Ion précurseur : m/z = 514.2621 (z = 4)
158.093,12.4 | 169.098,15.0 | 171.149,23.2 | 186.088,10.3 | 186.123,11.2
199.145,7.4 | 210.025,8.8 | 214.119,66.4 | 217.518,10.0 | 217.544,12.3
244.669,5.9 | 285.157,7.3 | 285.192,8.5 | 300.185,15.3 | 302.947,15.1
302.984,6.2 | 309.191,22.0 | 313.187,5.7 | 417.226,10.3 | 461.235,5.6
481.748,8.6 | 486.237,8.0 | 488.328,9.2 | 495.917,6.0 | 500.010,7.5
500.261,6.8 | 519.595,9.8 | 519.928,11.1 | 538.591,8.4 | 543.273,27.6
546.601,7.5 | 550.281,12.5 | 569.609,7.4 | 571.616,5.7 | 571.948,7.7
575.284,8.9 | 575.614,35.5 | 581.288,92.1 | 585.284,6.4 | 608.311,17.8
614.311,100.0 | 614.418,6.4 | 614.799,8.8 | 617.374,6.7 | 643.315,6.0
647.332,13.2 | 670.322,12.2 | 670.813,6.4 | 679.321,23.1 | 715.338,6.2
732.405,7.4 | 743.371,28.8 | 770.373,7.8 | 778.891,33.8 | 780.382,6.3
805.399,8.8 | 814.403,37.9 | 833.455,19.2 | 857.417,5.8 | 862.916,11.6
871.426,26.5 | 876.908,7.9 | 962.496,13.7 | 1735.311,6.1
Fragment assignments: {"488.328": "y4", "244.669": "y4 2+", "617.374": "y5", "309.191": "y5 2+", "732.405": "y6", "833.455": "y7", "417.226": "y7 2+", "962.496": "y8", "481.748": "y8 2+", "550.281": "y9 2+", "614.799": "y10 2+", "679.321": "y11 2+", "743.371": "y12 2+", "495.917": "y12 3+", "778.891": "y13 2+", "519.595": "y13 3+", "814.403": "y14 2+", "543.273": "y14 3+", "871.426": "y15 2+", "581.288": "y15 3+", "614.311": "y16 3+", "647.332": "y17 3+", "500.010": "y18 4+", "214.119": "b3", "313.187": "b4", "300.185": "y5-H2O 2+", "670.322": "y11-H2O 2+", "670.813": "y11-NH3 2+", "770.373": "y13-NH3 2+", "805.399": "y14-H2O 2+", "862.916": "y15-NH3 2+", "186.123": "a3", "285.192": "a4", "158.093": "int. NA-CO", "171.149": "int. VV-CO", "186.088": "int. NA", "199.145": "int. VV", "285.157": "int. VNA", "500.261": "y18 4+ isotope", "519.928": "y13 3+ isotope"}
Leading candidate: GGVVNAAKEEHETDEKRGK
Confidence: 99%
Close rivals: none close
Modifications: none; Chemical formula: C84H140N28O32; Monoisotopic mass: 2053.0188 Da; Precursor mass error: +0.2 ppm; Explained intensity: 77%; From protein: U2 snRNP-associated SURP motif-containing protein (U2SURP, O15042); Residues: 138-156

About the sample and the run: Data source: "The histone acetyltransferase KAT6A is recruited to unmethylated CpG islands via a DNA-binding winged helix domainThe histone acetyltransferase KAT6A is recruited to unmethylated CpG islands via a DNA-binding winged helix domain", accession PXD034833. Derived from Homo sapiens. The sample: strain: HEK293; material: cells; extract: FLAG immunoprecipitation. Digestion of the proteins employed trypsin. The instrument in this experiment was Q Exactive HF; ions were fragmented by HCD.